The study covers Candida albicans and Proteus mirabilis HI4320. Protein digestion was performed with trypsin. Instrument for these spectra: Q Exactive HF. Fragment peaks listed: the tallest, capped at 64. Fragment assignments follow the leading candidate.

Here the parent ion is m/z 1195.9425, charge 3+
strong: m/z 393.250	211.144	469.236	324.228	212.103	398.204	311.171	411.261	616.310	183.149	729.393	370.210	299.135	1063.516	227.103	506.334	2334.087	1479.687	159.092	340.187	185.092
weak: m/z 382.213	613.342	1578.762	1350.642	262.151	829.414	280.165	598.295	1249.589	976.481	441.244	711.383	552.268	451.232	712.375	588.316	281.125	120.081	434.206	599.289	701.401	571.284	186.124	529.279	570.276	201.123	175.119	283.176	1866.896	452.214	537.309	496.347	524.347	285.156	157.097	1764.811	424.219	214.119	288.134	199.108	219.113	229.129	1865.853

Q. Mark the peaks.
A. 175.119 (y1 +R), 262.151 (y2 +S), 613.342 (y5 +TIH), 829.414 (y7 +SE), 976.481 (y8 +F), 1063.516 (y9 +S), 1249.589 (y10 +W), 1350.642 (y11 +T), 1479.687 (y12 +E), 1578.762 (y13 +V), 1764.811 (y14 +W), 2334.087 (y19), 185.092 (b2 +SP), 299.135 (b3 +N), 398.204 (b4 +V), 469.236 (b5 +A), 616.310 (b6 +F), 729.393 (b7 +L), 281.125 (b3-H2O), 451.232 (b5-H2O), 452.214 (b5-NH3), 598.295 (b6-H2O), 599.289 (b6-NH3), 711.383 (b7-H2O), 712.375 (b7-NH3), 157.097 (a2), 370.210 (a4), 441.244 (a5), 588.316 (a6), 701.401 (a7), 183.149 (internal-LP-CO), 186.124 (internal-NV-CO), 199.108 (internal-PE-CO), 201.123 (internal-IS), 211.144 (internal-LP), 212.103 (internal-PN), 214.119 (internal-NV), 219.113 (internal-AF), 227.103 (internal-PE), 285.156 (internal-NVA), 288.134 (internal-TW), 311.171 (internal-PNV), 324.228 (internal-LPL), 340.187 (internal-IPE), 411.261 (internal-PLIS), 524.347 (internal-PLISI), 529.279 (internal-PNVAF), 570.276 (internal-PELET), 120.081 (Imm-F), 159.092 (Imm-W)

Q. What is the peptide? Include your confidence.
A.
1. SPNVAFLPLISIPELETWVETWSFSETIHSR (99%)

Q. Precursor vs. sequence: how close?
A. The m/z should be 1195.9470 in theory, so the error is -3.8 ppm.